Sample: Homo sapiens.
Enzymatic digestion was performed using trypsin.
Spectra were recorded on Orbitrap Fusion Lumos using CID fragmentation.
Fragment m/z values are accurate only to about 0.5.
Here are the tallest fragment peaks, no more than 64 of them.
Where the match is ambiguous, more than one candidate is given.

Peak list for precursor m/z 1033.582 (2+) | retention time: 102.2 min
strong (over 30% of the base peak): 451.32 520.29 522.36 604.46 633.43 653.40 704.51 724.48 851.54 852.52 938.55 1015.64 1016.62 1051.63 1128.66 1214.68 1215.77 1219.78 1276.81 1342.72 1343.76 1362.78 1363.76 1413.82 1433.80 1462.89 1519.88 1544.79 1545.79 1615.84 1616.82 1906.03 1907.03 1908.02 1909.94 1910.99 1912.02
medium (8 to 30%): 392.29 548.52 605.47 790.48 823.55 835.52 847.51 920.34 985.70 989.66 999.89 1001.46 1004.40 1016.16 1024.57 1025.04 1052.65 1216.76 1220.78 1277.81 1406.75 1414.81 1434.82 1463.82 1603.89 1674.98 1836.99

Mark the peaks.
451.32 -> y1 +K(+304.21), 522.36 -> y2 +A, 653.40 -> y3 +M, 724.48 -> y4 +A, 1015.64 -> y6 +YQ, 1128.66 -> y7 +L, 1215.77 -> y8 +S, 1362.78 -> y9 +F, 1433.80 -> y10 +A, 1603.89 -> y12 +GL, 1674.98 -> y13 +A, 392.29 -> b1 +(+304.21)-S, 520.29 -> b3 +AG, 633.43 -> b4 +L, 704.51 -> b5 +A, 851.54 -> b6 +F, 938.55 -> b7 +S, 1051.63 -> b8 +L, 1214.68 -> b9 +Y, 1342.72 -> b10 +Q, 1413.82 -> b11 +A, 1544.79 -> b12 +M, 1615.84 -> b13 +A, 835.52 -> y5-NH3, 823.55 -> a6, 1024.57 -> precursor-H2O 2+, 1052.65 -> b8 iso1, 1216.76 -> y8 iso1, 1343.76 -> b10 iso1, 1363.76 -> y9 iso1, 1414.81 -> b11 iso1, 1434.82 -> y10 iso1, 1545.79 -> b12 iso1, 1616.82 -> b13 iso1

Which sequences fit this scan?
(+304.21)-SAGLAFSLYQAMAK(+304.21), probability 99%

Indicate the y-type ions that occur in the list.
y1, y2, y3, y4, y6, y7, y8, y9, y10, y12 and y13.

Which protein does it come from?
Serpin H1 (SERPINH1, P50454), residues 47 to 60.